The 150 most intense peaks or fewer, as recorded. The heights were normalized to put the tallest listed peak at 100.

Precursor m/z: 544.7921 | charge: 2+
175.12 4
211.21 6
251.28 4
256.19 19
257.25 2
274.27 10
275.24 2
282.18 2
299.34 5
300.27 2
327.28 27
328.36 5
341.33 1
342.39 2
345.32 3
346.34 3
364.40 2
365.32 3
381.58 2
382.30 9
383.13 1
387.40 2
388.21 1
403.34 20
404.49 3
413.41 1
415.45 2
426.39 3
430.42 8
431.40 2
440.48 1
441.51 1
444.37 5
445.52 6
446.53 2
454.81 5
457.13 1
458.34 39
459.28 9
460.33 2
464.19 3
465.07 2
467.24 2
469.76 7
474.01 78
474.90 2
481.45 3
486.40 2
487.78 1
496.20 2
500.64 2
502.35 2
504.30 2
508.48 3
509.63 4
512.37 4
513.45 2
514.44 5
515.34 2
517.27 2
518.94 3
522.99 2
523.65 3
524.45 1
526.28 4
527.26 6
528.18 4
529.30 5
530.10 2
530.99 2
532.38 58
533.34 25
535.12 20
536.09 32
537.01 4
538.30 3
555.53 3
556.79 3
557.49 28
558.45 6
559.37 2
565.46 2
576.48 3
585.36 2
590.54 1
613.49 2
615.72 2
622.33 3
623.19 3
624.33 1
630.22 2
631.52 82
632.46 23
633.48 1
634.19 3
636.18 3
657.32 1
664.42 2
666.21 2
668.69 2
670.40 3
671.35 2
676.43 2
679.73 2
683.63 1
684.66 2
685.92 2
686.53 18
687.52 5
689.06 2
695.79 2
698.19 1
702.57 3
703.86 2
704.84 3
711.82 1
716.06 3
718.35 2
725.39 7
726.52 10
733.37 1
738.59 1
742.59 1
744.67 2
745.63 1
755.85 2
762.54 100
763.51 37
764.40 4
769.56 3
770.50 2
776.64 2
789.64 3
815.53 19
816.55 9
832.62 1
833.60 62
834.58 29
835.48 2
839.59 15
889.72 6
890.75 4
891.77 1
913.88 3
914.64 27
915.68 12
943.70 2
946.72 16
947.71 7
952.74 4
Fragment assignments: y2 = 274.27; y3 = 403.34; y4 = 532.38; y5 = 631.52; y6 = 762.54; y7 = 833.60; y8 = 946.72; y8 2+ = 474.01; b3 = 256.19; b4 = 327.28; b5 = 458.34; b6 = 557.49; b7 = 686.53; b8 = 815.53; b9 = 914.64; y4-H2O = 514.44; y5-H2O = 613.49; a4 = 299.34; prec-H2O 2+ = 536.09; y3 isotope = 404.49; b5 isotope = 459.28; y4 isotope = 533.34; b6 isotope = 558.45; y5 isotope = 632.46; b7 isotope = 687.52; y6 isotope = 763.51; y7 isotope = 834.58; b9 isotope = 915.68; y8 isotope = 947.71
Leading candidate: AALAMVEEVR, high, 99%
Chemical formula: C46H81N13O15S | Calculated monoisotopic mass: 1087.5696 Da | Intensity explained: 69% | Cleavages seen: 8 of 9 | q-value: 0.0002 | Measured neutral mass: 1087.570 Da | Residues the ladder does not order: none

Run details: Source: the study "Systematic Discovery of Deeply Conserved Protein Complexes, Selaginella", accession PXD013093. The sample was obtained from Selaginella moellendorffii. Conditions of this sample: run type: fraction series; material: green tissue; extract: native protein extract, size exclusion chromatography; fraction: SEC fraction 06. Digestion of the proteins employed trypsin. MS/MS acquired on Orbitrap Fusion Lumos. Fragment masses are of low resolution, good to about 0.5 m/z.